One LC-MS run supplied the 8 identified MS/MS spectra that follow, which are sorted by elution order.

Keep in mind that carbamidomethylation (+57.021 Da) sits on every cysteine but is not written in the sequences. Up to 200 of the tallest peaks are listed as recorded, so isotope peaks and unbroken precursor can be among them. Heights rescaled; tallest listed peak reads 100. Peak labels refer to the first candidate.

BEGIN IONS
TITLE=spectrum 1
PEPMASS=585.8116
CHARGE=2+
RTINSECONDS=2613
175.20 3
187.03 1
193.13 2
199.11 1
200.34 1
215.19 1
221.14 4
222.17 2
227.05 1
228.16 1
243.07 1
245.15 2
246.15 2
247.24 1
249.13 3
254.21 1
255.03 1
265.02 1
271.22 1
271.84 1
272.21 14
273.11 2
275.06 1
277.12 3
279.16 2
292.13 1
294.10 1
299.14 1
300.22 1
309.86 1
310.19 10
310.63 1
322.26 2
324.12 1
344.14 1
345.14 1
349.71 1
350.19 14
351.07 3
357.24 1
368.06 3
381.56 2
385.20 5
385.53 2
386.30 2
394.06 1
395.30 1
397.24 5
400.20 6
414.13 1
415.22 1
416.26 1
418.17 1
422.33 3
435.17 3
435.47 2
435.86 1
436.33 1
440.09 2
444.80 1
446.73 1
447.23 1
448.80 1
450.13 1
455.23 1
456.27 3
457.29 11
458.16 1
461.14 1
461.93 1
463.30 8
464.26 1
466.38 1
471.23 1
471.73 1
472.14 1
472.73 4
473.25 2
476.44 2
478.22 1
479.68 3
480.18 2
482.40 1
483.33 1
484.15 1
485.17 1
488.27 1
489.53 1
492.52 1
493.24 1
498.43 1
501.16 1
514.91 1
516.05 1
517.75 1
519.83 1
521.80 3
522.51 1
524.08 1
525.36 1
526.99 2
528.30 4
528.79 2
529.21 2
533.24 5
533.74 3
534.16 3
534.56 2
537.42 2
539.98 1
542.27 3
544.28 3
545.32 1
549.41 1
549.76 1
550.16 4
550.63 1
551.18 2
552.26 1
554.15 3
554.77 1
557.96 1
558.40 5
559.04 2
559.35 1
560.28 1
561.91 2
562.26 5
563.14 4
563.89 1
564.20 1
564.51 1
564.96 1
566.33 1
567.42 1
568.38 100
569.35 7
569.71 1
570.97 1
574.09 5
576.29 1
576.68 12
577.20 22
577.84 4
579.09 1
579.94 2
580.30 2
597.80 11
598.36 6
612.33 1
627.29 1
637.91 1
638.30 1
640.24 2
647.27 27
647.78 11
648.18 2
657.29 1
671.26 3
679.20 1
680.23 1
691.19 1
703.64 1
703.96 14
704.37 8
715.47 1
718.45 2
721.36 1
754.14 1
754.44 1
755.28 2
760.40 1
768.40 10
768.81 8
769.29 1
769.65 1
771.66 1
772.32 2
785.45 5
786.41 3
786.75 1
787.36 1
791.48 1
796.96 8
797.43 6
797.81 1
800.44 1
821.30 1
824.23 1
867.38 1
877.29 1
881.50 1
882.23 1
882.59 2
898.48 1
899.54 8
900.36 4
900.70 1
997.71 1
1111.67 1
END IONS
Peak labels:
y1 +R	175.20
y2 +P	272.21
y3 +L	385.20
y4 +A	456.27
y7 +NSQ	785.45
b10	899.54
b10-NH3	882.59
a4	245.15
b9-H2O or y7-NH3	768.40
prec-H2O²⁺	576.68
b10 isotope	900.36
Suggested sequence: GAGSINSQALPR
Confidence: 0.99

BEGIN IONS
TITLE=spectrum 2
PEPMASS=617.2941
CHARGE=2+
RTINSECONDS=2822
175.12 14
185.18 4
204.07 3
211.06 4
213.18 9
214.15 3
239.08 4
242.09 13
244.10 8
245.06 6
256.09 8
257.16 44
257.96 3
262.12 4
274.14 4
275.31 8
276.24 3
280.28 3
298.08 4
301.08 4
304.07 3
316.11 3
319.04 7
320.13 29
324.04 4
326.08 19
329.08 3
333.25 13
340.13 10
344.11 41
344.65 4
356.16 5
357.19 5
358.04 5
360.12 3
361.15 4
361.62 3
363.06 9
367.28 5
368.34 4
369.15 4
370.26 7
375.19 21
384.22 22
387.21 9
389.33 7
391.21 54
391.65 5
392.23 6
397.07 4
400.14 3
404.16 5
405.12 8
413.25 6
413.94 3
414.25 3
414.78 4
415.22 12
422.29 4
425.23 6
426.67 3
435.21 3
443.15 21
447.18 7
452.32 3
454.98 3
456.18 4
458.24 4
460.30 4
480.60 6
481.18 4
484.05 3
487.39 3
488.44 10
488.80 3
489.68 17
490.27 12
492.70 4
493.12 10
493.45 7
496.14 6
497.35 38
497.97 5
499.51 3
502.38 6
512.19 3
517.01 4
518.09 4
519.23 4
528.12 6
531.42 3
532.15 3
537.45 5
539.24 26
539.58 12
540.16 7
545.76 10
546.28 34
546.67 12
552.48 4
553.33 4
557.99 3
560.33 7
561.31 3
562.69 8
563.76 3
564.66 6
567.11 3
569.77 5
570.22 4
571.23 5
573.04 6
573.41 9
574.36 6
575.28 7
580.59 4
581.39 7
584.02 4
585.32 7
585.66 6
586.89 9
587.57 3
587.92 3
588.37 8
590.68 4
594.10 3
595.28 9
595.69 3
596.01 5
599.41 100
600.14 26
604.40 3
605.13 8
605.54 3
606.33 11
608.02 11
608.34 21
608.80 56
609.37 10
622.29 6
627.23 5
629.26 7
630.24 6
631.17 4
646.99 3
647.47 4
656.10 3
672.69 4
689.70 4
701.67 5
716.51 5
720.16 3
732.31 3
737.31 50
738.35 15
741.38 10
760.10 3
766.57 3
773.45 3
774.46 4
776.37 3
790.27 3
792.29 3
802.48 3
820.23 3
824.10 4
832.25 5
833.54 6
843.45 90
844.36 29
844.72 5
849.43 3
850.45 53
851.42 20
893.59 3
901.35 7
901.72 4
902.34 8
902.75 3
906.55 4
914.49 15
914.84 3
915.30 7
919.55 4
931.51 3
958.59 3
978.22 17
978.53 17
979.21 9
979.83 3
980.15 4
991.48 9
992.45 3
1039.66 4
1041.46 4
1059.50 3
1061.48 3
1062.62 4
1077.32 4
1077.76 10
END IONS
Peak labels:
y1 +R	175.12
y3 +GT	333.25
y4 +C	493.12
y5 +E	622.29
y6 +D	737.31
y7 +L	850.45
y8 +Q	978.53
y9²⁺ +I	546.28
b3 +AAI	256.09
b4 +Q	384.22
b5 +L	497.35
b7 +DE	741.38
b10 +CGT	1059.50
b6-NH3	595.28
b10-H2O	1041.46
prec-H2O²⁺	608.34
y6 isotope	738.35
y7 isotope	851.42
Suggested sequence: AAIQLDECGTR
Confidence: 0.99

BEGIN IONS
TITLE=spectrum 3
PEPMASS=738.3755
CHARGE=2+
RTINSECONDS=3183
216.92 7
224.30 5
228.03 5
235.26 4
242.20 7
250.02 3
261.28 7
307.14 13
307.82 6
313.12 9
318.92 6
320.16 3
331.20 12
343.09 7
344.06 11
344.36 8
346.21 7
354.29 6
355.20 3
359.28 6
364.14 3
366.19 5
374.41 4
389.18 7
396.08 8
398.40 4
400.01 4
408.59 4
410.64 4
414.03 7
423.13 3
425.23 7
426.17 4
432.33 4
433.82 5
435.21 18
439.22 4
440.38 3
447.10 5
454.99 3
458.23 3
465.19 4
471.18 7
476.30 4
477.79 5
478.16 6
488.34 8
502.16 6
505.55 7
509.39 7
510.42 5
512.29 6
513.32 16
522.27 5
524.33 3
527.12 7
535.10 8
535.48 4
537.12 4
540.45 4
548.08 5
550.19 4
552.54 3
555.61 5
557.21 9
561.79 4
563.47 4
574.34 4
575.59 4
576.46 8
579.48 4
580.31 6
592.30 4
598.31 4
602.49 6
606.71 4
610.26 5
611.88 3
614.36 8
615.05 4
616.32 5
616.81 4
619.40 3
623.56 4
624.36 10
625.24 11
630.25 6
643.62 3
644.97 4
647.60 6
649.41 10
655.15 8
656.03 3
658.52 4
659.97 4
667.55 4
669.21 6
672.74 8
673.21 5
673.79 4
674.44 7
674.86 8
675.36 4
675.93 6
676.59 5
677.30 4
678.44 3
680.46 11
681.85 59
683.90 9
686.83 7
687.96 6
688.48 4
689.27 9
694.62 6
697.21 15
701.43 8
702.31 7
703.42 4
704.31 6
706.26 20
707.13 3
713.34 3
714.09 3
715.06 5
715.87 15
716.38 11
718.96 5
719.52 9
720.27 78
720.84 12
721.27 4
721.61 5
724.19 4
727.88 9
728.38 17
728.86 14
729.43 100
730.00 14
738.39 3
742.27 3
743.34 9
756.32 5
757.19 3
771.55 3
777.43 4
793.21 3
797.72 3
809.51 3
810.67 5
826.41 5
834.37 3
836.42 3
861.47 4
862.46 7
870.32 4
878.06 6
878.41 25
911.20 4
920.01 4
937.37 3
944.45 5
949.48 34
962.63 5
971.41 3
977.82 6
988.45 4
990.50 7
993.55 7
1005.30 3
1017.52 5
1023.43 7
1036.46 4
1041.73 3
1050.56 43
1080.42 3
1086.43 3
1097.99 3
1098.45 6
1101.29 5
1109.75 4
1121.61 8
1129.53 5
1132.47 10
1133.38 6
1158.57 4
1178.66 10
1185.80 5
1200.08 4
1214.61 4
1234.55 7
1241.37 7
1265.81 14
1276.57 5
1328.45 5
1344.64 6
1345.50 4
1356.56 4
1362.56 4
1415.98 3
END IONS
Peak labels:
y2 +CK	307.14
y4 +GA	435.21
y6 +TL	649.41
y7 +Q	777.43
y8 +T	878.41
y9 +A	949.48
y10 +T	1050.56
y11 +A	1121.61
y12 +G	1178.66
y13 +S	1265.81
y14²⁺ +P	681.85
b7	598.31
y8-NH3	861.47
y13-H2O²⁺	624.36
y14-H2O	1344.64
b7-H2O	580.31
prec-H2O²⁺	729.43
y14-H2O isotope	1345.50
Suggested sequence: LPSGATATQTLGACK
Confidence: 0.99

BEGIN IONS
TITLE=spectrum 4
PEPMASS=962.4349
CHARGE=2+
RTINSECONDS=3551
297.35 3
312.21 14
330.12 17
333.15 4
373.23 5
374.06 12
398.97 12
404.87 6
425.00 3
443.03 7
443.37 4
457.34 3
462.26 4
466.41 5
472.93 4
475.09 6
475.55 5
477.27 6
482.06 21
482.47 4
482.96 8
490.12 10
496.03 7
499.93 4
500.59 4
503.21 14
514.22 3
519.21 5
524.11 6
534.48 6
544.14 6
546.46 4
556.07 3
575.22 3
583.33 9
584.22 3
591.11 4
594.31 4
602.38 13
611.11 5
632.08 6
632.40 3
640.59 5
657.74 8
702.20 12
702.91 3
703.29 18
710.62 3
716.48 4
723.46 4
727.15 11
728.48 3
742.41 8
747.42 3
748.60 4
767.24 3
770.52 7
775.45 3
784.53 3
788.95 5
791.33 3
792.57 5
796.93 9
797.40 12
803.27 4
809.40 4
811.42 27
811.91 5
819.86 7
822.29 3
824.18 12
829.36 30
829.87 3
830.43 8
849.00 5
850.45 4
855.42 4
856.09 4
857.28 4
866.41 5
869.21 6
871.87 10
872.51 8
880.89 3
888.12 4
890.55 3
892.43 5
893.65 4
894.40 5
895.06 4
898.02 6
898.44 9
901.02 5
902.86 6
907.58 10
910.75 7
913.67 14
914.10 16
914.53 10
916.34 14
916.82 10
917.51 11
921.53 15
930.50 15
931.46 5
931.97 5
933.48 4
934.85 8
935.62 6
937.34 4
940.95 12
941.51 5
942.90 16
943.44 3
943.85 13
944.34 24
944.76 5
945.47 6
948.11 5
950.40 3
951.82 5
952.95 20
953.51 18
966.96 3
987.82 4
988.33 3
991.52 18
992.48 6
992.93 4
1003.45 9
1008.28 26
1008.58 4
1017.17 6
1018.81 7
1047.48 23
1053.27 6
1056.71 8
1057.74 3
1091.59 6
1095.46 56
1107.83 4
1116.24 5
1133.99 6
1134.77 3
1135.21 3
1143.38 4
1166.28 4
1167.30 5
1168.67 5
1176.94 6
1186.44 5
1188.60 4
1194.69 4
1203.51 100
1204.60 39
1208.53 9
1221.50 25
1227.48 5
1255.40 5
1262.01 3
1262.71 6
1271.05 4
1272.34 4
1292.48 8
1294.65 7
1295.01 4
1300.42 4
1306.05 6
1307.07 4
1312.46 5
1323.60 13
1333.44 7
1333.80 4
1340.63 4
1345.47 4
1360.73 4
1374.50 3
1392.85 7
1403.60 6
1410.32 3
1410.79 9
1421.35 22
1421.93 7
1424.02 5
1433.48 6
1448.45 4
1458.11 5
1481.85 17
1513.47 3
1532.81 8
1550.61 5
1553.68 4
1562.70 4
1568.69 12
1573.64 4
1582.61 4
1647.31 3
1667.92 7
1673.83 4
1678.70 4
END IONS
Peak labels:
y4	374.06
y5 +E	503.21
y7 +AE	703.29
y10 +SAM[Oxidation]	1008.28
y11 +S	1095.46
y12 +I	1208.53
y13 +D	1323.60
y16 +SAS	1568.69
b6	514.22
b9 +SDI	829.36
b10 +S	916.34
b11 +S	1003.45
b13 +AM[Oxidation]	1221.50
b14 +A	1292.48
b18	1678.70
b7-H2O	583.33
b9-H2O	811.42
b13-H2O	1203.51
b15-H2O	1403.60
y18²⁺ or b10-H2O	898.44
prec-H2O²⁺	953.51
b13-H2O isotope	1204.60
Suggested sequence: GAQVSASDISSAM[Oxidation]AEEGAAR
Confidence: 0.99

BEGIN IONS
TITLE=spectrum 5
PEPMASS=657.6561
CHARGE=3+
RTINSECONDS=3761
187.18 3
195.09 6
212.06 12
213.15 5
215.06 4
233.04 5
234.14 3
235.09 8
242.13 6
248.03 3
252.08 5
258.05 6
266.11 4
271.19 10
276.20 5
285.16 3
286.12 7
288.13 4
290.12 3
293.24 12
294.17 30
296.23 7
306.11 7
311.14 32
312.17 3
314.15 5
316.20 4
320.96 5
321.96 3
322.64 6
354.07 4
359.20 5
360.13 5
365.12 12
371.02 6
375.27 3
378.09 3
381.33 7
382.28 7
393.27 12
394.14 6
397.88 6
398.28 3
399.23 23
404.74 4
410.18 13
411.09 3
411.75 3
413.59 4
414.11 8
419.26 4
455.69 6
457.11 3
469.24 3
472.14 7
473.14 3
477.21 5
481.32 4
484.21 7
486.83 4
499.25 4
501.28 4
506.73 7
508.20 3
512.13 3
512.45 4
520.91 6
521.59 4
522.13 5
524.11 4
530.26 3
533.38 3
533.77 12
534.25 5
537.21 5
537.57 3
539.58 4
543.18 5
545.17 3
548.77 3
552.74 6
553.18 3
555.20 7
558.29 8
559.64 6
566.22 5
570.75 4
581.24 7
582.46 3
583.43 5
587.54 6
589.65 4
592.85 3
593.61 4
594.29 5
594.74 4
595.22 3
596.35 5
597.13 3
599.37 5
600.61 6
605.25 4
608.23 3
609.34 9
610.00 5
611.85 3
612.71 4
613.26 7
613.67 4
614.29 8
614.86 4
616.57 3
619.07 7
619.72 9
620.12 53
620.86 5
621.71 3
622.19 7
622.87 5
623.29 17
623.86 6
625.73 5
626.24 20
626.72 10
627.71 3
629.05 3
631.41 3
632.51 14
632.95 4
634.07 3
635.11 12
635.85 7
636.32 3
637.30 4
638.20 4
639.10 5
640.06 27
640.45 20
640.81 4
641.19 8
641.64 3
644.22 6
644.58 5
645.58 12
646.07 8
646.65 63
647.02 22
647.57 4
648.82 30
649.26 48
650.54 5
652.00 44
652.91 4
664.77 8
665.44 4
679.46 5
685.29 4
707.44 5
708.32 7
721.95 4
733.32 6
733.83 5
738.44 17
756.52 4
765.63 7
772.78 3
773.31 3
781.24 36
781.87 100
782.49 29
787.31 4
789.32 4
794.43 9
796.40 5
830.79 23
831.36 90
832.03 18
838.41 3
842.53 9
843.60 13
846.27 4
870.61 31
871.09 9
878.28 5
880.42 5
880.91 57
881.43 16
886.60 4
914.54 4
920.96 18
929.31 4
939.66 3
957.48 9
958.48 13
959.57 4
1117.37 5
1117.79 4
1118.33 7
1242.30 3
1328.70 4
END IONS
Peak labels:
y7	707.44
y8 +S	794.43
y9 +Y	957.48
y14²⁺	781.24
y15²⁺ +V	831.36
y16²⁺ +V	880.91
y17³⁺ +P	620.12
b2 +NP	212.06
b3 +V	311.14
b4 +V	410.18
b3-H2O	293.24
b3-NH3	294.17
b4-NH3	393.27
b6-H2O	626.24
prec-H2O³⁺	652.00
b4 isotope	411.09
Suggested sequence: NPVVPHPLCYSGETVSSK
Confidence: 0.99

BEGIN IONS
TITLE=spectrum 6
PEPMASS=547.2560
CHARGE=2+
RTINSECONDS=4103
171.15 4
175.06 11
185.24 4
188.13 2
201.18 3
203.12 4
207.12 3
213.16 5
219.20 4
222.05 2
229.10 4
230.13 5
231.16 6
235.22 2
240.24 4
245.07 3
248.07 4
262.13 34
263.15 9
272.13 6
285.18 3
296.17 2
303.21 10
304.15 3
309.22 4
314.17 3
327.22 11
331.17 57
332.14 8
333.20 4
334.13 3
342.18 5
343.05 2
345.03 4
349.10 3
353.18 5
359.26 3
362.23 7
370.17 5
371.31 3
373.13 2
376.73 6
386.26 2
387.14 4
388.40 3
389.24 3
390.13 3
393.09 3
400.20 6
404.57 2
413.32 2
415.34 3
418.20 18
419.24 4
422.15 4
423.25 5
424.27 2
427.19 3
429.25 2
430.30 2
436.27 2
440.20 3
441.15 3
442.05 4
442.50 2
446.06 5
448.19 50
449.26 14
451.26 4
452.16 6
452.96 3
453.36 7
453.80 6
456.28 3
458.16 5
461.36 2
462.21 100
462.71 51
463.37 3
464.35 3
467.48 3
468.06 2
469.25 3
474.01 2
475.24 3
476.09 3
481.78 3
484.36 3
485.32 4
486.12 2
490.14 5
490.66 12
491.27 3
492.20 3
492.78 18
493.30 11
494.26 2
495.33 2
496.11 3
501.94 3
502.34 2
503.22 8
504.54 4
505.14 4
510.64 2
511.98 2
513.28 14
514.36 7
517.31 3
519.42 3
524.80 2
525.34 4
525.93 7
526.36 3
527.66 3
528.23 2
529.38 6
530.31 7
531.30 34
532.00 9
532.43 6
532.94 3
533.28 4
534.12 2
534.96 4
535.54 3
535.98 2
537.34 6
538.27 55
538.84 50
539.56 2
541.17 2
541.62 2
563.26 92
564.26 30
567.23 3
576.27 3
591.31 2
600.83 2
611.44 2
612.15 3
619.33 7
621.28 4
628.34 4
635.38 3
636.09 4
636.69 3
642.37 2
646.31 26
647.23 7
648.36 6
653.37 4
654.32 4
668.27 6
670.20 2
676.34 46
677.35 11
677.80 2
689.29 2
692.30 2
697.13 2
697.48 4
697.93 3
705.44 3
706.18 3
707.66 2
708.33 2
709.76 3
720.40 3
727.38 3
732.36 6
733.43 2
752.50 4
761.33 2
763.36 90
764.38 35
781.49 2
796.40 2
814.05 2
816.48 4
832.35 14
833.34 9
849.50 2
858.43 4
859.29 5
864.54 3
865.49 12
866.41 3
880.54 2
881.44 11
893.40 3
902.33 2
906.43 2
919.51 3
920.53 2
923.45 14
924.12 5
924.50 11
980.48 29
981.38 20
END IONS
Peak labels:
y1 +R	175.06
y2 +S	262.13
y3 +W	448.19
y4 +D	563.26
y5 +L	676.34
y6 +S	763.36
y7 +C	923.45
y7²⁺	462.21
y8 +G	980.48
y8²⁺	490.66
b2 +LG	171.15
b3 +C	331.17
b4 +S	418.20
b5 +L	531.30
b6 +D	646.31
b7 +W	832.35
b8 +S	919.51
b4-H2O	400.20
b5-H2O	513.28
a3	303.21
prec-H2O²⁺	538.27
b4 isotope	419.24
y3 isotope	449.26
b5-H2O isotope	514.36
y4 isotope	564.26
b6 isotope	647.23
y5 isotope	677.35
y6 isotope	764.38
b7 isotope	833.34
y8 isotope	981.38
Suggested sequence: LGCSLDWSR
Confidence: 0.99

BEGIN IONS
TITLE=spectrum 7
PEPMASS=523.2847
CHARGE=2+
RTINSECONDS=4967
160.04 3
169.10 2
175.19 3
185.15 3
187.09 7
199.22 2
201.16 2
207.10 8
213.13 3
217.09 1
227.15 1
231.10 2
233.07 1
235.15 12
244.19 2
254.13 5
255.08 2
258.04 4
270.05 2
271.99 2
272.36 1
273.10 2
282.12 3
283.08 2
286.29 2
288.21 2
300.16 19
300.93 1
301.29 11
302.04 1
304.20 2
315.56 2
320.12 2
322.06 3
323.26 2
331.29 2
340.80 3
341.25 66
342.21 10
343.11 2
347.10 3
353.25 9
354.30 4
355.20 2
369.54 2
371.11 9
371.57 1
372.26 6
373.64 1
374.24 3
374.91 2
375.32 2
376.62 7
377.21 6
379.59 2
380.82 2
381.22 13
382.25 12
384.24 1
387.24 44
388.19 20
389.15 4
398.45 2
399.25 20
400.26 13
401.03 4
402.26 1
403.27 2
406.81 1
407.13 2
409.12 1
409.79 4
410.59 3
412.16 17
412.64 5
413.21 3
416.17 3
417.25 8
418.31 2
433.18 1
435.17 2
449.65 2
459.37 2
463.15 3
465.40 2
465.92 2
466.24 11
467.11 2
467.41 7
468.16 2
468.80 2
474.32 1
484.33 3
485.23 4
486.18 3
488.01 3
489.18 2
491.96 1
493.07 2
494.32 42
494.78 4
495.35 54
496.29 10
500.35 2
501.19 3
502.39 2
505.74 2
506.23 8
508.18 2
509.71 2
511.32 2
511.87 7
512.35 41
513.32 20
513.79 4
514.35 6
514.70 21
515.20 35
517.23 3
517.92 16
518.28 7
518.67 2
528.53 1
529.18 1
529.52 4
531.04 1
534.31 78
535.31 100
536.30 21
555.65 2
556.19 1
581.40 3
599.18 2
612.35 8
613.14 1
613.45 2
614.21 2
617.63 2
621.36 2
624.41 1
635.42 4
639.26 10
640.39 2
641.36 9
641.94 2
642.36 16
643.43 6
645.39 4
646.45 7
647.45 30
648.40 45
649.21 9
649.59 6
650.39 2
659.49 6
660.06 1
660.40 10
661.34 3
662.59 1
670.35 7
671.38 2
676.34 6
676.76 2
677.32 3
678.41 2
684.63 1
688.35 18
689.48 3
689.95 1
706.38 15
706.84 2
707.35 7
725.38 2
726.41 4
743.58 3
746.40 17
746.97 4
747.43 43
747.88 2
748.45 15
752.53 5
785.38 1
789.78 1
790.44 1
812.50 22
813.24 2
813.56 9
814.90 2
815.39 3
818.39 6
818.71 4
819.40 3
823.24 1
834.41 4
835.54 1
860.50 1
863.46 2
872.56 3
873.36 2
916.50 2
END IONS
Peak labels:
y1 +R	175.19
y3 +PD	387.24
y4 +F	534.31
y5 +I	647.45
y6 +V	746.40
b2 +EG	187.09
b3 +I	300.16
b4 +V	399.25
b5 +I	512.35
b6 +F	659.49
y4-NH3	517.23
b4-H2O	381.22
b5-H2O	494.32
b6-H2O	641.36
prec-NH3²⁺	515.20
Suggested sequence: EGIVIFPDR
Confidence: 0.99

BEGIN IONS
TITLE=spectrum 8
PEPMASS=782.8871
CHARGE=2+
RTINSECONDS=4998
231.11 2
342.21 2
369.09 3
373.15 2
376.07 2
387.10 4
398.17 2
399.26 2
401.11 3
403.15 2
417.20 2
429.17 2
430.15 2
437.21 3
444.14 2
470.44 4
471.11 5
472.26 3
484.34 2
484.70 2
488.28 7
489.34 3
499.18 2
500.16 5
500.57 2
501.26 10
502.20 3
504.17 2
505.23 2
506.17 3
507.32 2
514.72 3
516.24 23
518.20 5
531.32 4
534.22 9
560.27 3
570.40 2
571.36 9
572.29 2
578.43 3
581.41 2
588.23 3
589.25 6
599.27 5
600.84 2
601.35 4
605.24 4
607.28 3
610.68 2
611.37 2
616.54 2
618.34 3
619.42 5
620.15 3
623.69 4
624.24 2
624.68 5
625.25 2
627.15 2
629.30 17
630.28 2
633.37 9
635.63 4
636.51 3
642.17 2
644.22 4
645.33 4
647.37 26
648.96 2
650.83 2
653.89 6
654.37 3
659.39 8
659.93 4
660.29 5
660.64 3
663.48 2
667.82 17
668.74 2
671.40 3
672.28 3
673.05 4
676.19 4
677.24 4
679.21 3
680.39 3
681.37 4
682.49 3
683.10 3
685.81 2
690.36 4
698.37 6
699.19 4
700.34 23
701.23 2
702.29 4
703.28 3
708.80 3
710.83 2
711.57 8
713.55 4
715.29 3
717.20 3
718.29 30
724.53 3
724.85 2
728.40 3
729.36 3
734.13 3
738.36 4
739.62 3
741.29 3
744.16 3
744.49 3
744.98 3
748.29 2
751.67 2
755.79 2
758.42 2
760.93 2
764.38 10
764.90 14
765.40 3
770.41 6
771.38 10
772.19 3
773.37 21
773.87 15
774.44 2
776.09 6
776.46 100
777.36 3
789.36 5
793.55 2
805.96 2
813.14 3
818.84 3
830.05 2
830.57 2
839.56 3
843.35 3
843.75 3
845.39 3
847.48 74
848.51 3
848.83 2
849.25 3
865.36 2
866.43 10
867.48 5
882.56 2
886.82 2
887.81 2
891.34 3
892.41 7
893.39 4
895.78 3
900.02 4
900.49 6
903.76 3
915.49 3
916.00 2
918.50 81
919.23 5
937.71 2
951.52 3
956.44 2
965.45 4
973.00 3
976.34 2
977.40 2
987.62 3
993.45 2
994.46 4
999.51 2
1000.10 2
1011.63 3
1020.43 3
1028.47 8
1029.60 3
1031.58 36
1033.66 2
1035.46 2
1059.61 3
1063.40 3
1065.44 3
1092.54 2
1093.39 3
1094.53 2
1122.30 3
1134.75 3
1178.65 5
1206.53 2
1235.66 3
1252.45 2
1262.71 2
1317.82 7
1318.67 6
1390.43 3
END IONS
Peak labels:
y7	776.46
y8 +A	847.48
y9 +A	918.50
y10 +I	1031.58
y11 +F	1178.65
y12 +G	1235.66
b4	387.10
b5 +F	534.22
b6 +I	647.37
b8 +AA	789.36
b12	1262.71
y7-H2O	758.42
y9-H2O	900.49
b5-H2O	516.24
b6-H2O	629.30
b7-H2O	700.34
b8-H2O	771.38
a2	231.11
b7 or y14²⁺	718.29
prec-H2O²⁺	773.87
b6-H2O isotope	630.28
b7-H2O isotope	701.23
b8-H2O isotope	772.19
y7 isotope	777.36
y8 isotope	848.51
Suggested sequence: EEAGFIAAPTFQGAR
Confidence: 0.99

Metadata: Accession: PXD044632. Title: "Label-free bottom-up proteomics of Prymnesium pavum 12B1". Organism(s): Prymnesium parvum. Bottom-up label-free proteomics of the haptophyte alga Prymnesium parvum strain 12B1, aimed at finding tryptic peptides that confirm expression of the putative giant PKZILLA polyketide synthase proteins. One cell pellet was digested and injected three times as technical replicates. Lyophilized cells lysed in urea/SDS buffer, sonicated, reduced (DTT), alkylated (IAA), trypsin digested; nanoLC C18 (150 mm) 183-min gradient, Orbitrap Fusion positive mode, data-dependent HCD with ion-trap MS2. Experimental condition: strain: 12B1; material: lyophilized cell pellet; extract: tryptic peptides (urea/SDS lysate). Proteins were proteolysed with trypsin. The fragmentation method was CID, and the measurements were made on Orbitrap Fusion. MS2 resolution: low (0.5 m/z tolerance).